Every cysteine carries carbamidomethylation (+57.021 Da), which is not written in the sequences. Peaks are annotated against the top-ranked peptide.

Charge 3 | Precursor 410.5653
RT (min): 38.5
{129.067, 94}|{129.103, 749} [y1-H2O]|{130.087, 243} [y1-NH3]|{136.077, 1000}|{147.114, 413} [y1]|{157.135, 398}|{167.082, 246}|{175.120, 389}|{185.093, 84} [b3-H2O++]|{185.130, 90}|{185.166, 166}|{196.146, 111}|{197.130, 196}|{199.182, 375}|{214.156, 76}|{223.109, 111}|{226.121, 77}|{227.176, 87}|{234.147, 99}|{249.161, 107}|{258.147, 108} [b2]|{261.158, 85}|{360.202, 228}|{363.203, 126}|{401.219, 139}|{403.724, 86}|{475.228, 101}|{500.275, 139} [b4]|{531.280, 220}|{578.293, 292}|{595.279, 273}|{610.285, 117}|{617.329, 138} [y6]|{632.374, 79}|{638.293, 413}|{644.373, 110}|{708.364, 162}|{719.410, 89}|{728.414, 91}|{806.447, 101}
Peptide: KEELIAEQAAK
Posterior probability: 0.90
Also possible: nothing close
Modifications: none | Error: +6.3 ppm | Backbone bonds with an ion: 4 of 10 | Organism: Bombyx mori

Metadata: Sample origin: Bombyx mori. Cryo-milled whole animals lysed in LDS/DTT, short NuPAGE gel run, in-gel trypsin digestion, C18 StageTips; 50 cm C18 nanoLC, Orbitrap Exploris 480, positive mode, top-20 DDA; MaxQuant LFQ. Proteolytic enzyme: trypsin. Measured on Orbitrap Exploris 480 (HCD).